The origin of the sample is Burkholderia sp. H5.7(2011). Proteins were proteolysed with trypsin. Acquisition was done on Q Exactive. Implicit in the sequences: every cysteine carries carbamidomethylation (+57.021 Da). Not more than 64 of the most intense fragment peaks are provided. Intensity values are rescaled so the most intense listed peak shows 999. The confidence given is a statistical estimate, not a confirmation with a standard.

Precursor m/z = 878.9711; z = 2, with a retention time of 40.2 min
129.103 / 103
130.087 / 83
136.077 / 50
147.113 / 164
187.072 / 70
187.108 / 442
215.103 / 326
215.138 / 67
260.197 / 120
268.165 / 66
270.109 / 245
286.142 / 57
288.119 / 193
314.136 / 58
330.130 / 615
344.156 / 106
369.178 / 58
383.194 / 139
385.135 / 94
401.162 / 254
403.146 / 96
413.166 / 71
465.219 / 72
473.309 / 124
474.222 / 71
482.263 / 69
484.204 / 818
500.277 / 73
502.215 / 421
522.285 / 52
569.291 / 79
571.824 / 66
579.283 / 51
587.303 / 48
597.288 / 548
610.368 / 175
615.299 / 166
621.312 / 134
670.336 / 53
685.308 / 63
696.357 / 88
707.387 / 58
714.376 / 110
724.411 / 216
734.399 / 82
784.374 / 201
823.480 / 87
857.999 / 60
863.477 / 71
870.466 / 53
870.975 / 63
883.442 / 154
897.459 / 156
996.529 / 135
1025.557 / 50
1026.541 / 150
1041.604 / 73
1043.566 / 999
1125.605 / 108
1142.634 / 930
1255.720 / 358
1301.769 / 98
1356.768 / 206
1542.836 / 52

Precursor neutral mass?
M = (m/z − 1.00728) × 2 = 1755.928 Da.

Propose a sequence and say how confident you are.
DVDATIVYGVNHNVLK, 0.99

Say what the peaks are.
129.103 y1-H2O
130.087 y1-NH3
136.077 Imm-Y
147.113 y1
187.072 int DA
187.108 a2
215.103 b2
215.138 int TI
260.197 y2
270.109 int DAT-H2O
286.142 int VDA
288.119 int DAT
330.130 b3
465.219 int VNHN
473.309 y4
474.222 a5
484.204 b5-H2O
502.215 b5
522.285 y9++
571.824 y10++
587.303 a6
597.288 b6-H2O
610.368 y5
615.299 b6
696.357 b7-H2O
707.387 y6-NH3
724.411 y6
823.480 y7
863.477 y8-NH3
1026.541 y9-NH3
1043.566 y9
1125.605 y10-NH3
1142.634 y10
1255.720 y11
1356.768 y12
1542.836 y14

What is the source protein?
Glyceraldehyde-3-phosphate dehydrogenase (gapA, A0A0J5WG59, Burkholderia cepacia), residues 129 to 144 (shared; other genes: 2).

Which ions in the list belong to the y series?
y1, y2, y4, y5, y6, y7, y9, y10, y11, y12 and y14.